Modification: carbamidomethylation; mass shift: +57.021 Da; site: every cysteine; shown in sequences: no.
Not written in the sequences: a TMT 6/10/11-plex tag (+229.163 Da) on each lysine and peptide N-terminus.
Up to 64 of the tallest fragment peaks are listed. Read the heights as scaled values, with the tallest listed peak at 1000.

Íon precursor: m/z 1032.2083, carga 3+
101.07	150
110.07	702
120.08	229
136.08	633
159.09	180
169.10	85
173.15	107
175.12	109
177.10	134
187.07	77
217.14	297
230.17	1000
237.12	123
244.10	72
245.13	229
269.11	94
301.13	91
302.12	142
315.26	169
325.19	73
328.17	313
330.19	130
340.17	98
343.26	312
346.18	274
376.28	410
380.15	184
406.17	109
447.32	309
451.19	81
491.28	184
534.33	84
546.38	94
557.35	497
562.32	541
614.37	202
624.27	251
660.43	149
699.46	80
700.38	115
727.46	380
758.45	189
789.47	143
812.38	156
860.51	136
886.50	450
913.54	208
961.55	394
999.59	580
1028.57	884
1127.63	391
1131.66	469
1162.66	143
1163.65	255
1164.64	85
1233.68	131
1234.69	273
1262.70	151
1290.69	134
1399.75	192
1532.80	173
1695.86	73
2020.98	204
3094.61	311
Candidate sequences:
- IVDGLWDVYNQYHMGITAENVAK: 0.50
- LVDGLWDVYNQYHMGITAENVAK: 0.50
Measured neutral mass: 3093.603 Da
Labelled peaks for the leading candidate: whole tag at 230.17, b7 at 1028.57, immonium H at 110.07, immonium Y at 136.08, b3 at 557.35, y9 at 1131.66, y1 at 376.28, y7 at 961.55, b8 at 1127.63, b5 at 727.46, b1 at 343.26, parent at 3094.61, y2 at 447.32, b6 at 913.54, b15 at 2020.98, b4 at 614.37, y11 at 1399.75, immonium W at 159.09, b11 at 1532.80, a1 at 315.26, y10 at 1262.70, immonium Q at 101.07, y4 at 660.43, y5 at 789.47, internal WD at 302.12, y6 at 860.51, b9 at 1290.69, y11^2 at 700.38, internal YNQ at 406.17, internal HM at 269.11, y3 at 546.38, internal YH at 301.13, a5 at 699.46, b12 at 1695.86, internal EN at 244.10

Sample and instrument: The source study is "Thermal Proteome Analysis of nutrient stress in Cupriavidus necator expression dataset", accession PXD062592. The sample material stems from Cupriavidus necator H16. Conditions of this sample: strain: H16; material: cells. Protein cleavage by trypsin. Mass spectrometer: Q Exactive. Fragments with a clear isotope pattern were recalculated as singly charged ions.